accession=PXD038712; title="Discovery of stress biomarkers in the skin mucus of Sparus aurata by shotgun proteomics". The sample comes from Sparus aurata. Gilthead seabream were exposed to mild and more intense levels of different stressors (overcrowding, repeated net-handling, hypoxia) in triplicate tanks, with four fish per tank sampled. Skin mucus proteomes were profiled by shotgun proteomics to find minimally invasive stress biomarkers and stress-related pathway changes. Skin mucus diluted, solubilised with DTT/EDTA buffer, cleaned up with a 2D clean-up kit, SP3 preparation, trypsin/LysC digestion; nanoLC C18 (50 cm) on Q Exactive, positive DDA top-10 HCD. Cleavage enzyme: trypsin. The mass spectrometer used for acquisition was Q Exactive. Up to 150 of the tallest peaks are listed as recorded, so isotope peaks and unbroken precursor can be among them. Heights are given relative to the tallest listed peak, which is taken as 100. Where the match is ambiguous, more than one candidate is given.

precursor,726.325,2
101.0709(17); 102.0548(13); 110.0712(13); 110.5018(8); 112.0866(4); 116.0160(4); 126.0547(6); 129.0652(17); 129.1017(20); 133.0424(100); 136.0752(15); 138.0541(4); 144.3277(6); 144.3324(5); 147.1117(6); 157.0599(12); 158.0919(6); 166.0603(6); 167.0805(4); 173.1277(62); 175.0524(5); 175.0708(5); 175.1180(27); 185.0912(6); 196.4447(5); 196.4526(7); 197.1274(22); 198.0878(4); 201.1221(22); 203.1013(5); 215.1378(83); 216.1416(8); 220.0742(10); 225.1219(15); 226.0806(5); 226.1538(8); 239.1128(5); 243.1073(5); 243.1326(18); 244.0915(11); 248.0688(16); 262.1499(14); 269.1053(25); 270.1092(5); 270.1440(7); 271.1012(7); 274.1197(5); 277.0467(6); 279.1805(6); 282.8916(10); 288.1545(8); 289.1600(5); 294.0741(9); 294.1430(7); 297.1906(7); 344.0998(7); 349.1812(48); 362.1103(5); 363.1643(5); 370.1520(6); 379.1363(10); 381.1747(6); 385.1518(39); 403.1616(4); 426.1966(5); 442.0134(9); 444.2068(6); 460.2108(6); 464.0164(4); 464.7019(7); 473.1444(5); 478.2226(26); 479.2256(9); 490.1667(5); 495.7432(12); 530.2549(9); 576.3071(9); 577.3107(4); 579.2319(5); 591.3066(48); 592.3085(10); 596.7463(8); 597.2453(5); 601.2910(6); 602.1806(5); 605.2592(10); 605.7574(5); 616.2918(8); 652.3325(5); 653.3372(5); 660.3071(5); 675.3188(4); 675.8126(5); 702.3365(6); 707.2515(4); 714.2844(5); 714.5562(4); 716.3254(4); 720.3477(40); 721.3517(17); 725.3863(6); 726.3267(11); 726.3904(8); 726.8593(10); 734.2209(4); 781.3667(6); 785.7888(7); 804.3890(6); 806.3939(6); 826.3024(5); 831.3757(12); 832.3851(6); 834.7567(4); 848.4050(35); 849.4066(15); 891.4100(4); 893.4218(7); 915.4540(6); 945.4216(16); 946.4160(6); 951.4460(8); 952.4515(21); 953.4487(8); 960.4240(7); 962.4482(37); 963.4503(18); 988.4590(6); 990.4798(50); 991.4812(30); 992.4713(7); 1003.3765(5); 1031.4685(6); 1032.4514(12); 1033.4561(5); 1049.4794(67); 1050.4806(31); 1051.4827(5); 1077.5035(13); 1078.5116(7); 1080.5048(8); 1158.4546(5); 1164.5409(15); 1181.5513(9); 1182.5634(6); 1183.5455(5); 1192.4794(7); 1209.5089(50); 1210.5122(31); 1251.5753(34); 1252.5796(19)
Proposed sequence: EIC(cam)SNQELESSR
Probability correct: 99%
PTMs: carbamidomethylation on C3; Theoretical neutral mass: 1450.6358 Da; Matched intensity: 53%; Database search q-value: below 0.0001; Taxon: Sparus aurata; Order not fixed by the main ion series: E1-I2
Peaks accounted for: 101.07 is immonium Q; 102.05 is a1; 112.09 is immonium R-NH3; 133.04 is immonium C(cam); 157.06 is int SS-H2O; 158.09 is y1-NH3; 175.07 is int SS; 175.12 is y1; 215.14 is a2; 216.14 is a2 isotope; 220.07 is int C(cam)S-CO; 225.12 is b2-H2O; 243.11 is int NQ; 243.13 is b2; 248.07 is int C(cam)S; 262.15 is y2; 274.12 is int IC(cam); 344.10 is int C(cam)SN-H2O; 349.18 is y3; 362.11 is int C(cam)SN; 385.15 is b3-H2O; 403.16 is b3; 460.21 is y4-H2O; 478.22 is y4; 479.23 is y4 isotope; 490.17 is int C(cam)SNQ; 591.31 is y5; 592.31 is y5 isotope; 596.75 is y10-NH3(2+); 597.25 is y10-NH3(2+) isotope; 605.26 is y10(2+); 605.76 is y10(2+) isotope; 702.34 is y6-H2O; 714.28 is b6-H2O; 720.35 is y6; 721.35 is y6 isotope; 831.38 is y7-NH3; 832.39 is y7-NH3 isotope; 848.41 is y7; 849.41 is y7 isotope; 945.42 is y8-NH3; 962.45 is y8; 963.45 is y8 isotope; 1031.47 is y9-H2O; 1032.45 is y9-NH3; 1033.46 is y9-NH3 isotope; 1049.48 is y9; 1050.48 is y9 isotope; 1051.48 is y9 2nd isotope; 1192.48 is y10-NH3; 1209.51 is y10; 1210.51 is y10 isotope